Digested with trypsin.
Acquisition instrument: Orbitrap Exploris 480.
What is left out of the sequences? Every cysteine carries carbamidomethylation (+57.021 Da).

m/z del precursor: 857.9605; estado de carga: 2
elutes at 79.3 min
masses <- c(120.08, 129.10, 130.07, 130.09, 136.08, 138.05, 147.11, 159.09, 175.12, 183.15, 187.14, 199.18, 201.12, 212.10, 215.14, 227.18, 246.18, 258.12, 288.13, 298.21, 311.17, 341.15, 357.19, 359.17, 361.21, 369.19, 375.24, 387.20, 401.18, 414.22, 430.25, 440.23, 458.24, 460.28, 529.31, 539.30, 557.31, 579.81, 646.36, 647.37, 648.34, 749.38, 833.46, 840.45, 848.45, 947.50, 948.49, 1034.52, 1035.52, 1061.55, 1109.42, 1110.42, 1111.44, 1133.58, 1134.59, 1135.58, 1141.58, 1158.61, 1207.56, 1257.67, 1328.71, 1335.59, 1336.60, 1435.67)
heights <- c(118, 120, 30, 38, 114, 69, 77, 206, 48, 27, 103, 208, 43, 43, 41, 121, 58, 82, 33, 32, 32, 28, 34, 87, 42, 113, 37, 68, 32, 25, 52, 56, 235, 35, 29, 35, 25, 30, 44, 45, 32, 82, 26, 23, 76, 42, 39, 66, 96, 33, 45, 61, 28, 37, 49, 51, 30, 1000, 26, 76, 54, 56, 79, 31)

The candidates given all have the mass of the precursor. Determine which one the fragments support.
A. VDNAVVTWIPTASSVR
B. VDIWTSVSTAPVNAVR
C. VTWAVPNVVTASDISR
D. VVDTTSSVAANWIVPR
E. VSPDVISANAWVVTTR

Best fit: C
b and y ions matched to peaks: 1 for A, 1 for B, 15 for C, 1 for D and 1 for E.

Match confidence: 0.99
Assigned peaks: y11 = 1158.61 | b4 = 458.24 | immonium W = 159.09 | b3-H2O = 369.19 | internal TWA = 359.17 | internal WA = 258.12 | y7 = 749.38 | y8 = 848.45 | y12 = 1257.67 | b3 = 387.20 | b4-H2O = 440.23 | y13 = 1328.71 | a4 = 430.25 | y1 = 175.12 | internal PN = 212.10 | b2 = 201.12 | y9 = 947.50 | y3 = 375.24 | b5-H2O = 539.30 | internal WAV = 357.19 | internal TW = 288.13 | y10 = 1061.55 | internal VPN = 311.17 | y6 = 648.34 | y11²⁺ = 579.81 | y11-NH3 = 1141.58 | a5 = 529.31 | b5 = 557.31